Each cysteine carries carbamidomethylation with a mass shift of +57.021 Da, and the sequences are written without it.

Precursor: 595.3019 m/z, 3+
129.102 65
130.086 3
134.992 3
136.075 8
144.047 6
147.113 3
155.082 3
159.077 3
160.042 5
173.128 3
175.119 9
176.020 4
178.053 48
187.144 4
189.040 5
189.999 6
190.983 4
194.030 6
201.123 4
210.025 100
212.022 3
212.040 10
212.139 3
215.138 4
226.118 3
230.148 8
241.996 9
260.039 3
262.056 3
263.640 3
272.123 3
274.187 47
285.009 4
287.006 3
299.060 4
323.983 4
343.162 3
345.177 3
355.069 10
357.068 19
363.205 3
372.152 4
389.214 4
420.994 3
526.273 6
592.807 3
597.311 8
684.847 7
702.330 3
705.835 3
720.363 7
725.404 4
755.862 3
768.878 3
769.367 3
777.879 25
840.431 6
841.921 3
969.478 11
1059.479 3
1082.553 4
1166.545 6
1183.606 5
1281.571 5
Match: TKDAGQTIEDKAHDVR, 99%
Molecular formula: C73H122N24O28
Calculated monoisotopic mass: 1782.8860 Da
Mass error: -1.2 ppm
Matched intensity: 32%
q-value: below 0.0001
Protein: Oleosin 5 (At3g01570, Q9SS98)
Protein positions: 143-158
Organism: Arabidopsis thaliana
Ion assignments:
mz,ion
175.12,y1
212.14,b2-H2O
230.15,b2
263.64,y4++
274.19,y2
343.16,b7-NH3++
345.18,b3
363.21,y6++
372.15,internal DAGQ
389.21,y3
526.27,y4
597.31,y5
684.85,y12++
720.36,y13++
725.40,y6
755.86,b14++
768.88,y14-H2O++
769.37,y14-NH3++
777.88,y14++
840.43,y7
841.92,y15++
969.48,y8
1082.55,y9
1183.61,y10

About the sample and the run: Origin (species): Arabidopsis thaliana. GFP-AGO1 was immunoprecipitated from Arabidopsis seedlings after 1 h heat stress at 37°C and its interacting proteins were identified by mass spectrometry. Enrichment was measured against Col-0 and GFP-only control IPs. Sample conditions: material: seedlings, GFP immunoprecipitate. The peptides result from digestion with trypsin. Acquisition was done on Q Exactive Plus.